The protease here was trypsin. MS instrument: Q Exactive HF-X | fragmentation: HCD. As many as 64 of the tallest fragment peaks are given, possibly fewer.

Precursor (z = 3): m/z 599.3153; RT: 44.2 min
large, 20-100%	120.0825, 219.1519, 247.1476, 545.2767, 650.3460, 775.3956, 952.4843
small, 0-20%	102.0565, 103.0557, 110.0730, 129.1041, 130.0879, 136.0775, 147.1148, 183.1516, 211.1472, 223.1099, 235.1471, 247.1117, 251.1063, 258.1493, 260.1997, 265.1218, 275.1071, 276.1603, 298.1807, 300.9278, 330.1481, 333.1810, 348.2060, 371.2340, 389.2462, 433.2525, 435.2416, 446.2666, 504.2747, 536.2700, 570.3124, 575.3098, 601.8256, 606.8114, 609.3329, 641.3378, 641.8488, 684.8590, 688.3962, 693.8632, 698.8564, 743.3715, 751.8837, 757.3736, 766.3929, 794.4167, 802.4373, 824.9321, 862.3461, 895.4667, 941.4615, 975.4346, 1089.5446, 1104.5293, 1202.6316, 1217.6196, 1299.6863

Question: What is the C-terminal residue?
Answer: Residue: lysine (K).

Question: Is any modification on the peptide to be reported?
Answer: No modification to report.

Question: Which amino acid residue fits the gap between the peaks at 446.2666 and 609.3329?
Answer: Peak-to-peak difference 163.0663; matches tyrosine (Y), residue mass 163.0633.

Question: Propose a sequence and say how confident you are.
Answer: FVYSPLHGTGQYIGEK [0.99]

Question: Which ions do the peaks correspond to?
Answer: [(102.0565, "imm. E"), (110.0730, "imm. H"), (120.0825, "imm. F"), (129.1041, "y1-H2O"), (130.0879, "y1-NH3"), (136.0775, "imm. Y"), (147.1148, "y1"), (183.1516, "int(PL-CO)"), (211.1472, "int(PL)"), (219.1519, "a2"), (223.1099, "int(YS-CO)"), (247.1476, "b2"), (251.1063, "int(YS)"), (258.1493, "y2-H2O"), (276.1603, "y2"), (298.1807, "int(SPL)"), (333.1810, "y3"), (348.2060, "int(PLH)"), (435.2416, "int(SPLH)"), (446.2666, "y4"), (536.2700, "y10-H2O++"), (545.2767, "y10++"), (601.8256, "y11++"), (609.3329, "y5"), (641.3378, "y12-H2O++"), (650.3460, "y12++"), (684.8590, "y13-H2O++"), (693.8632, "y13++"), (751.8837, "b14-H2O++"), (766.3929, "y14-H2O++"), (775.3956, "y14++"), (794.4167, "y7"), (824.9321, "y15++"), (895.4667, "y8"), (952.4843, "y9"), (1089.5446, "y10"), (1202.6316, "y11"), (1299.6863, "y12")]

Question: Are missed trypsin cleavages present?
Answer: None.

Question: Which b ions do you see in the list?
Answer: b2.

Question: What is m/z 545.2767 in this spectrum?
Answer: What appears at m/z 545.2767 is y10++, namely the last 10 residues (HGTGQYIGEK), charge 2+.

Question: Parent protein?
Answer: Phosphoglucomutase (KII88_03315, A0AB35FYM2, Leuconostoc gelidum), residues 226 to 241 (not unique: other genes encoding it, 3).